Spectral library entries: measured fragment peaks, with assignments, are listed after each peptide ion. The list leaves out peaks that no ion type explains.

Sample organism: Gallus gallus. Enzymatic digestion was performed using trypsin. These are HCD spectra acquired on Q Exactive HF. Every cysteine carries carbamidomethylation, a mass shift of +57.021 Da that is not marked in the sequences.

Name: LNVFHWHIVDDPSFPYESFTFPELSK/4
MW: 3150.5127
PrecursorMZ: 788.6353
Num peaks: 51
120.081 100 imm(F)
129.102 13 y1-H2O
130.086 3 y1-NH3
136.076 18 imm(Y)
147.113 6 y1
157.097 3 PS-CO internal
167.081 9 PS-H2O internal
185.092 5 PS internal
199.108 3 PE-CO internal
201.123 4 LS internal
207.113 8 SF-CO internal
217.136 3 FP-CO internal
221.129 5 FT-CO internal
227.103 10 PE internal
228.134 14 b2
233.128 28 PY-CO internal
234.148 7 y2
235.108 3 SF internal
245.130 4 FP internal
249.124 3 FT internal
251.151 2 HI internal
261.124 18 PY internal
293.114 4 YE internal
327.204 5 b3
340.187 8 PEL internal
347.229 8 y3
390.167 16 PYE internal
427.219 4 PELS internal
477.200 4 PYES internal
555.317 3 y5-H2O
573.326 41 y5
611.331 4 b5
688.839 6 b11++
720.394 15 y6
771.879 6 b13-H2O++
780.880 4 b13++
797.409 4 b6
821.442 19 y7
845.412 2 b14-H2O++
934.470 9 b7
968.511 8 y8
1037.529 3 y9-H2O
1047.552 7 b8
1055.540 14 y9
1146.616 4 b9
1166.567 3 y10-H2O
1184.582 8 y10
1261.642 4 b10
1347.656 3 y11
1376.677 11 b11
1707.842 2 b14
Assignment confidence: 0.99

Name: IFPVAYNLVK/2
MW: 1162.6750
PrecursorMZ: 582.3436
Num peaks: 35
120.081 100 imm(F)
129.102 19 y1-H2O
130.086 14 y1-NH3
136.076 37 imm(Y)
143.118 4 VA-CO internal
147.113 25 y1
169.133 84 PV-CO internal
171.113 3 VA internal
197.128 31 PV internal
200.139 7 NL-CO internal
217.135 5 FP-CO internal
228.135 5 NL internal
233.165 76 a2
235.108 4 AY internal
245.129 4 FP internal
246.181 9 y2
261.160 16 b2
268.166 17 PVA internal
278.114 5 YN internal
327.204 3 NLV internal
349.151 13 AYN internal
359.266 4 y3
391.196 6 YNL internal
431.232 6 PVAY internal
452.272 3 y8++
462.234 14 AYNL internal
473.309 8 y4
490.268 2 YNLV internal
545.272 12 PVAYN internal
636.372 12 y5
658.356 19 PVAYNL internal
707.408 64 y6
806.478 30 y7
886.502 3 y8-NH3
903.530 38 y8
Assignment confidence: 0.99